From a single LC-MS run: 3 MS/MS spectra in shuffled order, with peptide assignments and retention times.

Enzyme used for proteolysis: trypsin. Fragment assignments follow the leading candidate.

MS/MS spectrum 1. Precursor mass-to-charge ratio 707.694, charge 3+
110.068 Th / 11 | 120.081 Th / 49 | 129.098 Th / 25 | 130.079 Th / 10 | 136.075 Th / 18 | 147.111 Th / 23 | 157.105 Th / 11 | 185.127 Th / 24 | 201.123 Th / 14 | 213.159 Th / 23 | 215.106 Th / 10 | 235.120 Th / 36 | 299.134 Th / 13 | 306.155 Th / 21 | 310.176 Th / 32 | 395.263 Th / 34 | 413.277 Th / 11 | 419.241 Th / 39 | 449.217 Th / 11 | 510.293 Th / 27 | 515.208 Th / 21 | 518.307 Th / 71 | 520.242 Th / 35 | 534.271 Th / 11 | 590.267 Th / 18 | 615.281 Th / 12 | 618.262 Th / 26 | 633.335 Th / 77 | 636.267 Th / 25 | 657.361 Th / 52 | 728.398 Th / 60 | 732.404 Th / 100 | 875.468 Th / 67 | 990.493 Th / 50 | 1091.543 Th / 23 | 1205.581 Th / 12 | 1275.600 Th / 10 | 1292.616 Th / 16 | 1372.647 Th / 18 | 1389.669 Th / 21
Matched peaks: 147.111 (y1 +K) | 310.176 (y2 +Y) | 510.293 (y4 +SL) | 657.361 (y5 +F) | 728.398 (y6 +A) | 875.468 (y7 +F) | 990.493 (y8 +D) | 1091.543 (y9 +T) | 1205.581 (y10 +N) | 1292.616 (y11 +S) | 1389.669 (y12 +P) | 449.217 (b4) | 633.335 (b6 +AI) | 732.404 (b7 +V) | 1275.600 (y11-NH3) | 1372.647 (y12-NH3) | 185.127 (internal AI) | 201.123 (internal SL) | 213.159 (internal IV) | 235.120 (internal PH) | 299.134 (internal PSN) | 306.155 (internal PHA) | 419.241 (internal PHAI) | 515.208 (internal PSNTD) | 518.307 (internal PHAIV) | 120.081 (imm F) | 136.075 (imm Y)
ID: VDPHAIVPSNTDFAFSLYK (confidence 99%)
RT: 52.5 min

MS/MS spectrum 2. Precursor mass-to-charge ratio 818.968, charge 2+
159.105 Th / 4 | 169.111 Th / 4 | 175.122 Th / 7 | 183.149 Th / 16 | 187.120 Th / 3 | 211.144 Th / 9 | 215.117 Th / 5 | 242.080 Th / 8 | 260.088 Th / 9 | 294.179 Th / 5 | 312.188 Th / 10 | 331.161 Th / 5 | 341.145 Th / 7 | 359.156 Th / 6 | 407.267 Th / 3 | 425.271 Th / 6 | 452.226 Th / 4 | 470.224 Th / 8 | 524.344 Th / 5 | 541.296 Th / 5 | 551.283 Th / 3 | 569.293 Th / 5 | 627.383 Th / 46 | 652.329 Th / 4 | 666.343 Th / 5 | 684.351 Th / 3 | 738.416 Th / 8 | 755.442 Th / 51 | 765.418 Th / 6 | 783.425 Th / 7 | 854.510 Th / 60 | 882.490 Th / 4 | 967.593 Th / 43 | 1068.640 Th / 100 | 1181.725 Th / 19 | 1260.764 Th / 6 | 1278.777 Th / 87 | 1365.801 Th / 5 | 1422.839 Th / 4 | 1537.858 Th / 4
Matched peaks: 175.122 (y1 +R) | 627.383 (y5) | 755.442 (y6 +Q) | 854.510 (y7 +V) | 967.593 (y8 +L) | 1068.640 (y9 +T) | 1181.725 (y10 +I) | 1278.777 (y11 +P) | 1365.801 (y12 +S) | 1422.839 (y13 +G) | 1537.858 (y14 +N(+0.98)) | 359.156 (b4) | 569.293 (b6 +PI) | 783.425 (b8 +TL) | 882.490 (b9 +V) | 738.416 (y6-NH3) | 1260.764 (y11-H2O) | 341.145 (b4-H2O) | 551.283 (b6-H2O) | 652.329 (b7-H2O) | 765.418 (b8-H2O) | 331.161 (a4) | 541.296 (a6) | 183.149 (internal PI-CO) | 211.144 (internal PI) | 260.088 (internal N(+0.98)GS) | 524.344 (internal PITLV)
ID: VN(+0.98)GSPITLVQPEILR (confidence 99%)
RT: 56.0 min

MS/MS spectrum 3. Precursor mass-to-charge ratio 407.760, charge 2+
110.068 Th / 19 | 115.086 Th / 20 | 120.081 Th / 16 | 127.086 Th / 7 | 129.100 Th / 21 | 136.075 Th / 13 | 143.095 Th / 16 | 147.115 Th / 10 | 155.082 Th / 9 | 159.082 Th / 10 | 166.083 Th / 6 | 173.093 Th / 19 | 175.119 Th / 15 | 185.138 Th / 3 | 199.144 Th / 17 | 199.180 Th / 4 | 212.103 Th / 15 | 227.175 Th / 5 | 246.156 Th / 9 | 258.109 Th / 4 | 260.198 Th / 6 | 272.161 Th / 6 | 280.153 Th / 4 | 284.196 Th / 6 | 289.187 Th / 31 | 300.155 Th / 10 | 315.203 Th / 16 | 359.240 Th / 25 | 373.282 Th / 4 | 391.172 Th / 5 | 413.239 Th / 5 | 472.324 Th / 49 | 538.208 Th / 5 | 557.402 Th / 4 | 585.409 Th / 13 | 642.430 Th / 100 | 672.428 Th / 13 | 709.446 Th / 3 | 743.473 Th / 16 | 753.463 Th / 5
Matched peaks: 175.119 (y1 +R) | 246.156 (y2 +A) | 359.240 (y3 +L) | 472.324 (y4 +L) | 585.409 (y5 +L) | 642.430 (y6 +G) | 743.473 (y7 +T) | 173.093 (b2 +AT) | 155.082 (b2-H2O) | 212.103 (b3-H2O) | 199.180 (internal LL-CO) | 227.175 (internal LL) | 272.161 (internal TGL) | 284.196 (internal GLL)
ID: ATGLLLAR (confidence 85%) or ATGLLIAR (confidence 15%)
Mass alone cannot separate the I and L versions.
RT: 24.6 min